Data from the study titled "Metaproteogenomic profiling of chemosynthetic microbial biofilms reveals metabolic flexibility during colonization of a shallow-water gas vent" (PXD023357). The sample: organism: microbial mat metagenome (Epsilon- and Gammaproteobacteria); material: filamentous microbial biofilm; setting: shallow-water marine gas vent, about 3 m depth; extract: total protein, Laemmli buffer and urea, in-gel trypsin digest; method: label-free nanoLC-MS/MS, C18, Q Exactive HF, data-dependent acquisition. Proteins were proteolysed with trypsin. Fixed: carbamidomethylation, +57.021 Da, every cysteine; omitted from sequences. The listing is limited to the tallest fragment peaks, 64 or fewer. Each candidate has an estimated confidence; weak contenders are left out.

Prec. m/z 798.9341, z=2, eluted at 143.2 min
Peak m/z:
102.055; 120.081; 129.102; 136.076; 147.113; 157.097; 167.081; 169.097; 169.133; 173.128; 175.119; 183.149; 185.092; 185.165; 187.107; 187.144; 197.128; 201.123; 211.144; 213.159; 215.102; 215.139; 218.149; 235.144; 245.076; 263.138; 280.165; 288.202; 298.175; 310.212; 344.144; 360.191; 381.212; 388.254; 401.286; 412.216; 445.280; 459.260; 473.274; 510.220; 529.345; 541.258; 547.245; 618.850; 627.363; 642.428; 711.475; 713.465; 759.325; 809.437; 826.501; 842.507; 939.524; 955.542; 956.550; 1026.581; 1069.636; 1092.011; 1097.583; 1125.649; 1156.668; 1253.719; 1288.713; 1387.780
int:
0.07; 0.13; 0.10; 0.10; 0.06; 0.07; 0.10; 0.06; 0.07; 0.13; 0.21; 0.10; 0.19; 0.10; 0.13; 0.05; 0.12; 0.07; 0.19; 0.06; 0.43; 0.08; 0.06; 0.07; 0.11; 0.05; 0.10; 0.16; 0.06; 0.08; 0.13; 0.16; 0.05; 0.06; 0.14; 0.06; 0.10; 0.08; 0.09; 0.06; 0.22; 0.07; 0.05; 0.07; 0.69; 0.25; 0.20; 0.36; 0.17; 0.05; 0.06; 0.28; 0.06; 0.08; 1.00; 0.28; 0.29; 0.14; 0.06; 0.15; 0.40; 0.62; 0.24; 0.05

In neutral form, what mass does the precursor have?
1595.854 Da = 2 × (m/z − 1.00728).

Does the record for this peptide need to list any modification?
No, nothing to report.

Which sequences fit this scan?
VDEPSINEALQILR
Assignment confidence: 99%

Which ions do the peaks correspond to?
immonium E 102.055 | int PS-CO 157.097 | int PS-H2O 167.081 | int SI-CO 173.128 | y1 175.119 | int PS 185.092 | a2 187.107 | int SI 201.123 | b2 215.102 | int DE 245.076 | int PSI-H2O 280.165 | y2 288.202 | int PSI 298.175 | b3 344.144 | y3 401.286 | int PSIN 412.216 | b5-H2O 510.220 | y4 529.345 | int PSINE 541.258 | y11-NH3(2+) 618.850 | y11(2+) 627.363 | y5 642.428 | y6 713.465 | y7 842.507 | y8-NH3 939.524 | y8 956.550 | y9 1069.636 | y10 1156.668 | y11 1253.719
Another precursor seems to contribute: LPVYVAEDPLLAVAK, 2+, precursor 799.46. Ions: y1 147.113 | b2 211.144 | y2 218.149 | b3 310.212 | y4 388.254 | b4 473.274 | y7 711.475 | y8 826.501 | y9 955.542 | y10 1026.581 | b10 1097.583 | y11 1125.649 | y12 1288.713 | y13 1387.780